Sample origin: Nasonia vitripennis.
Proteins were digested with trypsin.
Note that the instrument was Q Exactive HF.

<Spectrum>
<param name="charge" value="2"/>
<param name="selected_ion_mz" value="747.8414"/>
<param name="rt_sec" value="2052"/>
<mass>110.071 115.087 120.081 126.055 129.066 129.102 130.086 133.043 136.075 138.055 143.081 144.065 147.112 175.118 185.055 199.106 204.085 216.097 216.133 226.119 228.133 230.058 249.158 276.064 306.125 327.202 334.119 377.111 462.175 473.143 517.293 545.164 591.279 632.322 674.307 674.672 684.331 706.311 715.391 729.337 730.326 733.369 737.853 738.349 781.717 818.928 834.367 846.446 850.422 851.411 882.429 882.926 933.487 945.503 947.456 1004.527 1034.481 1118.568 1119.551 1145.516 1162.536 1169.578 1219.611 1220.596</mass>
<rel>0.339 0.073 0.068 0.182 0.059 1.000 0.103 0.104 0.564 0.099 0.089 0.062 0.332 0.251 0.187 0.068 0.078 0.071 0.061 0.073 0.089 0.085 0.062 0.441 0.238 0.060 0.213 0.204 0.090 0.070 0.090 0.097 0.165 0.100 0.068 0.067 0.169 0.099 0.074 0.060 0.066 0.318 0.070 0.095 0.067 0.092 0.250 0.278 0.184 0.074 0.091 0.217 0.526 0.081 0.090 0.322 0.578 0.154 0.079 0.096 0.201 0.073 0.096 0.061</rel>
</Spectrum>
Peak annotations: 129.102 -> y1-H2O+; 933.487 -> y8+; 276.064 -> b2+; 147.112 -> y1+; 1004.527 -> y9+; 733.369 -> y6+; 846.446 -> y7+; 377.111 -> b3+; 1118.568 -> y10+; 133.043 -> a1+; 130.086 -> y1-NH3+; 632.322 -> y5+; 545.164 -> b5-NH3+; 1219.611 -> y11+; 517.293 -> y4+; 473.143 -> b4-H2O+
Top candidate: C(cam)DTNASLTDEQIK
Confidence: high, 99%
Alternatives: n/a
Precursor mass error: +1.0 ppm; Bond coverage: 9 of 12; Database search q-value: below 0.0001; Source protein: Vacuolar protein sorting-associated protein 16 homolog (A0A7M6UNF1); Location: 659-671; Precursor neutral mass: 1493.668 Da